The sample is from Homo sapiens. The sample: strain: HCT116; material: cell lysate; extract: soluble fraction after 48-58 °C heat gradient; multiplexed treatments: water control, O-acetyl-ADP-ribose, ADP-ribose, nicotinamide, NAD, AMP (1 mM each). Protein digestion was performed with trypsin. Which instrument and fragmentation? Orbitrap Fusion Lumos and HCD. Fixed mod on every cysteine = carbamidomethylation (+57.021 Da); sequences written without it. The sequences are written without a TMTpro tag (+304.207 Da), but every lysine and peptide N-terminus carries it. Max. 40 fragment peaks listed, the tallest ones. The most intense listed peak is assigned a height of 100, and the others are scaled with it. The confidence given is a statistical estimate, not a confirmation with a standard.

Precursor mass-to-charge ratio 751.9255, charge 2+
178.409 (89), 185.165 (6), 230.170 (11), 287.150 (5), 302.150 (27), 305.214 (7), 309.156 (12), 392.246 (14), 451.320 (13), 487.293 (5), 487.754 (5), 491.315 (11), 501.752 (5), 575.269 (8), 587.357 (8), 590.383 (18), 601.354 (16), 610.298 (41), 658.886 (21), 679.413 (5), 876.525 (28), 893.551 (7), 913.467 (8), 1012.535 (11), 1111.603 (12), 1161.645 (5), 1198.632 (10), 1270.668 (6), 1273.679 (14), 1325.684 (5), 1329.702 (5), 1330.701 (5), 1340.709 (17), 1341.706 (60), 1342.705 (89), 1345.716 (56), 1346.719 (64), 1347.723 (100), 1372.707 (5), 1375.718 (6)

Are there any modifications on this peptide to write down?
No, none.

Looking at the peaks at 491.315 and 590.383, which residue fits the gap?
The difference is 99.068, which corresponds to valine (V), residue mass 99.068.

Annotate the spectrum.
302.150 -> y2; 610.298 -> y5; 913.467 -> y7; 1012.535 -> y8; 1111.603 -> y9; 392.246 -> b1; 491.315 -> b2; 590.383 -> b3; 893.551 -> b5; 601.354 -> b8²⁺; 876.525 -> b5-NH3; 487.293 -> b6-NH3²⁺; 309.156 -> int PPN; 305.214 -> cleaved tag

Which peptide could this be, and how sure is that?
SVVFRPPNPW
Match confidence: firm

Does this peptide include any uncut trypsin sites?
No.

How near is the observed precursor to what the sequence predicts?
theoretical_mz=751.9256; error=-0.1 ppm.

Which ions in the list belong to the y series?
y2, y5, y7, y8 and y9.

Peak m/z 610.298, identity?
The m/z 610.298 peak is y5, meaning the last 5 residues (PPNPW), charge 1+.